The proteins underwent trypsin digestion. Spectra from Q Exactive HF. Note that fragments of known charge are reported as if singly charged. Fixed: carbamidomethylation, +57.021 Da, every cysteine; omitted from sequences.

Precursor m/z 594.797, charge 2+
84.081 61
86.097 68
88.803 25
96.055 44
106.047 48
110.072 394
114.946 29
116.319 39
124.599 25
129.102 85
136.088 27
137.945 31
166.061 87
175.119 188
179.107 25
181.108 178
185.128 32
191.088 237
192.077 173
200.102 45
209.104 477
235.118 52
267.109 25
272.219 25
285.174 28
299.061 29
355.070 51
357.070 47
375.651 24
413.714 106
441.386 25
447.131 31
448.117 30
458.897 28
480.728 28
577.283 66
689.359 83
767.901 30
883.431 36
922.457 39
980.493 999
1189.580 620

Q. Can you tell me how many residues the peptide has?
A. Peptide length = 11 residues.

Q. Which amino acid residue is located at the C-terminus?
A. R, arginine.

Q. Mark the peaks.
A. 175.119 y1+; 689.359 y6+; 413.714 y7++; 883.431 y8+; 980.493 y9+; 209.104 b2+; 181.108 a2+; 235.118 int(HP); 86.097 Imm-L/I; 110.072 Imm-H

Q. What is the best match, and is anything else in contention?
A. AHPGHSANLER 99%

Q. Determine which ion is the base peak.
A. m/z 980.493 is due to y9+, that is, the last 9 residues (PGHSANLER), charge 1+.